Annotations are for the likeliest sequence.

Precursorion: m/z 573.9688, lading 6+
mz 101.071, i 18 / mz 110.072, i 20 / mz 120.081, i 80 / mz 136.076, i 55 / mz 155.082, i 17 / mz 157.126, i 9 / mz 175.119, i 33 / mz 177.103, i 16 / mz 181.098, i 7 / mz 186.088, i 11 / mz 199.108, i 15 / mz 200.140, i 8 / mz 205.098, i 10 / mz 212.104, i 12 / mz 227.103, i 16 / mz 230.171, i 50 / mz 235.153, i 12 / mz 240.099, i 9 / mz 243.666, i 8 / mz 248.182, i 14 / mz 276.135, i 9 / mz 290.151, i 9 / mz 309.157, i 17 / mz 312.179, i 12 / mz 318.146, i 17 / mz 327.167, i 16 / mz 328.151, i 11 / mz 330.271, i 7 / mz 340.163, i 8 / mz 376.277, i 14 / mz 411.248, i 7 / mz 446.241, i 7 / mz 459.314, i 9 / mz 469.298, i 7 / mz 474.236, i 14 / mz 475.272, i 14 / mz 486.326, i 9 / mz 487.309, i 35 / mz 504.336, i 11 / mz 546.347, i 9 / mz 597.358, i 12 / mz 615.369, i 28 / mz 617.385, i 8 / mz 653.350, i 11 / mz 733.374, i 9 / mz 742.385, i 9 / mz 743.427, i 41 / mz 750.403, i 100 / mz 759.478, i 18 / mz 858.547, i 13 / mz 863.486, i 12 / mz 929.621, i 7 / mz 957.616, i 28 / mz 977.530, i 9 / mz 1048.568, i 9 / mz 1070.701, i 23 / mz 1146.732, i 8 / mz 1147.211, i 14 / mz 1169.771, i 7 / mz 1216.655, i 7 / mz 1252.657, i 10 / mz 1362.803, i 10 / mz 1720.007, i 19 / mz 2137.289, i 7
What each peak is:
175.119,y1 +R
312.179,y2 +H
411.248,y3 +V
653.350,y5 +NQ
750.403,y6 +P
863.486,y7 +L
977.530,y8 +N
1048.568,y9 +A
1252.657,y11 +GF
487.309,b2 +[Acetyl]-SK[TMT6plex]
615.369,b3 +Q
743.427,b4 +Q
1216.655,b8
733.374,y6-NH3
469.298,b2-H2O
235.153,b2-H2O²⁺
597.358,b3-H2O
459.314,a2
155.082,internal-PG
177.103,internal-GF-CO
181.098,internal-PT-H2O
186.088,internal-AN
199.108,internal-PT
205.098,internal-GF
212.104,internal-NP
227.103,internal-PE
276.135,internal-QF
309.157,internal-QPT-H2O
318.146,internal-PGY
327.167,internal-QPT
328.151,internal-PET
340.163,internal-PNQ
446.241,internal-FANL
474.236,internal-PTQF
486.326,internal-K[TMT6plex]Q
101.071,Imm-Q
110.072,Imm-H
120.081,Imm-F
136.076,Imm-Y
230.171,whole tag
Call: [Acetyl]-SK[TMT6plex]QQPTQFINPETPGYVGFANLPNQVHR
Confidence: 90%
Calculated mass: 3437.7683 Da
Mass error: +0.2 ppm
Explained intensity: 74%
Cleavages seen: 13 of 27
From protein: Septin-2 (SEPTIN2, Q15019)
Taxon: Homo sapiens
Neutral mass: 3437.769 Da

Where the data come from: The sample analysed here came from Homo sapiens. Experimental condition: strain: iPSC line with NKX2-1 GFP and SFTPC tdTomato reporters; material: iPSC-derived alveolar epithelial type 2 cells; genotype: doxycycline-inducible KRAS G12D in AAVS1; extract: whole proteome; tmt mix: doxycycline vs vehicle. Proteins were cut into peptides with trypsin. The mass spectrometer was Q Exactive HF-X. These are deconvoluted peaks, so an ion of higher charge, the precursor included, can appear at its 1+ m/z.